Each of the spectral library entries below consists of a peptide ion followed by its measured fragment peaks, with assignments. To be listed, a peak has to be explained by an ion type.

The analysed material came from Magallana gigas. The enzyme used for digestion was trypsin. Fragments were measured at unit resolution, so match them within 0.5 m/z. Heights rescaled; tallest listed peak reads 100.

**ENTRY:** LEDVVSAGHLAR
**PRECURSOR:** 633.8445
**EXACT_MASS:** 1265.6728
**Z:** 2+
mz:711.41 | height:100 | ann:y7
mz:810.47 | height:61 | ann:y8
mz:553.32 | height:42 | ann:y5
mz:512.90 | height:42 | ann:y10²⁺
mz:712.40 | height:31 | ann:y7 iso1
mz:615.39 | height:29 | ann:a6
mz:811.48 | height:25 | ann:y8 iso1
mz:358.24 | height:23 | ann:b3
mz:457.26 | height:18 | ann:b4
mz:429.30 | height:16 | ann:a4
mz:1024.50 | height:13 | ann:y10
mz:496.30 | height:13 | ann:y4
mz:528.30 | height:12 | ann:a5
mz:577.43 | height:11 | ann:y11²⁺
mz:554.29 | height:11 | ann:y5 iso1
mz:556.31 | height:10 | ann:b5
mz:908.37 | height:10 | ann:b9
mz:359.29 | height:10 | ann:y3
mz:455.41 | height:10 | ann:y9²⁺
mz:243.16 | height:8 | ann:b2
mz:1025.53 | height:7 | ann:y10 iso1
$$$$
Chance of being right: 99%

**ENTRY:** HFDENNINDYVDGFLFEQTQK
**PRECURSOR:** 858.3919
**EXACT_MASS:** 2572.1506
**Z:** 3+
mz:841.03 | height:100 | ann:b14²⁺
mz:1099.63 | height:70 | ann:b18²⁺
mz:780.42 | height:70 | ann:y6
mz:971.07 | height:61 | ann:b16²⁺
mz:897.60 | height:46 | ann:b15²⁺
mz:893.46 | height:44 | ann:y7
mz:1035.60 | height:42 | ann:b17²⁺
mz:633.31 | height:40 | ann:y5
mz:1214.42 | height:31 | ann:b20²⁺
mz:1150.30 | height:27 | ann:b19²⁺
mz:1212.50 | height:25 | ann:y10
mz:631.71 | height:23 | ann:b10²⁺
mz:781.38 | height:23 | ann:y6 iso1
mz:681.26 | height:23 | ann:b11²⁺
mz:763.41 | height:22 | ann:y6-NH3
mz:870.33 | height:20 | ann:b7
mz:1040.44 | height:19 | ann:y8
mz:1361.45 | height:18 | ann:b11
mz:894.53 | height:17 | ann:y7 iso1
$$$$
Chance of being right: 99%

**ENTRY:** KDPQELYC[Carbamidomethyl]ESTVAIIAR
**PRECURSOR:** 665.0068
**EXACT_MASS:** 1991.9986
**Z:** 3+
mz:543.38 | height:100 | ann:y5
mz:726.07 | height:50 | ann:b12²⁺
mz:642.32 | height:48 | ann:y6 or y11²⁺
mz:472.32 | height:43 | ann:y4
mz:761.60 | height:40 | ann:b13²⁺
mz:874.61 | height:36 | ann:b7 or b15²⁺
mz:544.39 | height:31 | ann:y5 iso1
mz:716.94 | height:29 | ann:b12-H2O²⁺
mz:818.11 | height:25 | ann:b14²⁺ or y14-H2O²⁺
mz:359.40 | height:22 | ann:y3
mz:711.52 | height:19 | ann:b6
mz:625.91 | height:16 | ann:b10²⁺
mz:743.58 | height:16 | ann:y7
mz:910.12 | height:13 | ann:b16²⁺
mz:473.40 | height:13 | ann:y4 iso1
mz:830.58 | height:11 | ann:y8
mz:582.32 | height:11 | ann:b9²⁺
mz:712.55 | height:11 | ann:b6 iso1
mz:676.46 | height:11 | ann:b11²⁺
mz:560.48 | height:9 | ann:y10²⁺
mz:246.17 | height:8 | ann:y2
mz:754.07 | height:7 | ann:y13-H2O²⁺
mz:598.44 | height:6 | ann:b5
$$$$
Chance of being right: 99%

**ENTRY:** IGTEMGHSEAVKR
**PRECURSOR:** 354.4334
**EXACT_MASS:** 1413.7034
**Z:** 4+
mz:434.80 | height:100 | ann:y12³⁺
mz:415.84 | height:24 | ann:y11³⁺
mz:572.45 | height:9 | ann:y10²⁺
mz:267.12 | height:9 | ann:b5²⁺
mz:507.91 | height:8 | ann:y9²⁺
mz:345.67 | height:7 | ann:y6²⁺
mz:339.13 | height:6 | ann:y9³⁺
mz:442.45 | height:4 | ann:y8²⁺
mz:414.02 | height:2 | ann:y7²⁺
$$$$
Chance of being right: 99%